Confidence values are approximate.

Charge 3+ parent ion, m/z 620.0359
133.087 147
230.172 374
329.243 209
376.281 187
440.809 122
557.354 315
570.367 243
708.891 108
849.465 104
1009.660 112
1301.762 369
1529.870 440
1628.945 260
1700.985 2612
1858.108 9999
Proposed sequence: [+229.1629]-VIN[+0.9840]YEEFK[+229.1629]K[+229.1629] (prob. 90%)
Mods: a TMT 6/10/11-plex tag on the N-terminus, deamidation on N3, a TMT 6/10/11-plex tag on K8 and a TMT 6/10/11-plex tag on K9
Error: +0.1 ppm
Intensity explained: 79%
Backbone bonds with an ion: 6 of 8
Species: Mus musculus
Precursor neutral mass: 1857.086 Da
Residues whose order the peaks leave open: Y4-E5, F7-K8
Ion assignments: {"prec+": 1858.11, "y8+": 1529.87, "intact tag": 230.17, "y6+": 1301.76, "b3+": 557.35, "b1+": 329.24, "y1+": 376.28, "y3++": 440.81, "y4+": 1009.66, "y7++": 708.89, "b5+": 849.47}

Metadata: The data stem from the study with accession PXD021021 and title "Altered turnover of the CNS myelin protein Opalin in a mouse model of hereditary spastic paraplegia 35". Derived from Mus musculus. Experimental condition: material: brain myelin; mixed conditions: wild type and FA2H knockout at 6, 13 and 17 months. Digestion: trypsin. What were the spectra measured on? LTQ Orbitrap Velos. Charge deconvolution was applied to those fragments whose charge was readable.